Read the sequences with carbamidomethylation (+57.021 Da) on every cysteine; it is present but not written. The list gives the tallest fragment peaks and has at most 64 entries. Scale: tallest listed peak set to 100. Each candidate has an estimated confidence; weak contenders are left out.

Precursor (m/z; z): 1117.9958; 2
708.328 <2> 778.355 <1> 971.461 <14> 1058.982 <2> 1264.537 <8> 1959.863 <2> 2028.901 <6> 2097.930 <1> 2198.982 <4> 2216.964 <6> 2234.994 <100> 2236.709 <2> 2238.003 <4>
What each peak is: 2234.994 -> precursor+, 971.461 -> y10+, 1264.537 -> b11+, 2028.901 -> b19+, 708.328 -> b6+, 2097.930 -> b20-H2O+, 778.355 -> b14++
Candidate: DNVEHLPDESQPPPTETAAST
Match confidence: 0.60
Neutral mass: 2233.977 Da

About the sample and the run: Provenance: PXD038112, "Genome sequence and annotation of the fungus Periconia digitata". Organism of origin: Periconia digitata. Sample conditions: strain: Y3 (CNCM I-4278); material: mycelium. Proteins were digested with trypsin. Acquired on timsTOF Pro.